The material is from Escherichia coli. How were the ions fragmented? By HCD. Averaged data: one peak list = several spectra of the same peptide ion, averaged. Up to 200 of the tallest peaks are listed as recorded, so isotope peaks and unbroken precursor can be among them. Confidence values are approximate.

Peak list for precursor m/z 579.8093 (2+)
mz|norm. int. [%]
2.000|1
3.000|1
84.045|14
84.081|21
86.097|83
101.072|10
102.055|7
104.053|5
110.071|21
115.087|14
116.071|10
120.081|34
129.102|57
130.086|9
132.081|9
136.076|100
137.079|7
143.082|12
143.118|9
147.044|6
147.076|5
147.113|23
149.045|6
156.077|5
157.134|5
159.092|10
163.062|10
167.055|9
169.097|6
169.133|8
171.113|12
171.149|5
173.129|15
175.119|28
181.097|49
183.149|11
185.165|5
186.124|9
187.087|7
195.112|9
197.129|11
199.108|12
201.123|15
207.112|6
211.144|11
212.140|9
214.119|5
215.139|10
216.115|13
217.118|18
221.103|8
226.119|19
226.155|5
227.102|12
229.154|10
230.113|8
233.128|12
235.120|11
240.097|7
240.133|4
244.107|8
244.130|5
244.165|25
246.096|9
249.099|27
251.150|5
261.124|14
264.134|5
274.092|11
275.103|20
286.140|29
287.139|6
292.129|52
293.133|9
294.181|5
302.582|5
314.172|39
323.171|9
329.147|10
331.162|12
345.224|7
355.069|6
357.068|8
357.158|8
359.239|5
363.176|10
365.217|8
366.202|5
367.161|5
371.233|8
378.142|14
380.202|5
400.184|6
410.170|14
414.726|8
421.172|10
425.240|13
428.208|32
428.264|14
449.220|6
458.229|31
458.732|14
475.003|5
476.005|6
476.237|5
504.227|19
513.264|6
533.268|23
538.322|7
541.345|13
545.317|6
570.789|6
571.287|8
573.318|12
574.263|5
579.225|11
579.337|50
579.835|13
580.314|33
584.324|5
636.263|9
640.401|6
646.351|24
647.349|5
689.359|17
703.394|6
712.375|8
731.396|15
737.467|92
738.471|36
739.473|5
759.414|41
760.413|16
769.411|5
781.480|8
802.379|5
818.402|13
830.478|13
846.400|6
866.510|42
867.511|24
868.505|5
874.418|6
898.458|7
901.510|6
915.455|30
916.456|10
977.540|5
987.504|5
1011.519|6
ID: AADAALLSAAER (0.99)
Modifications: none
Formula: C48H83N15O18
Matched intensity: 13%
Bonds covered: 7 of 11
Protein's organism: Escherichia coli
Order not shown by the fragments: S8-E11
Assigned peaks:
84.045: Imm-E-18
86.097: Imm-L/I
102.055: Imm-E
115.087: a2
143.082: b2
175.119: y1
230.113: a3
240.097: b3-18
287.139: y2-17
329.147: b4
400.184: b5
513.264: b6
533.268: y5
646.351: y6
647.349: y6 M+1
830.478: y8
901.510: y9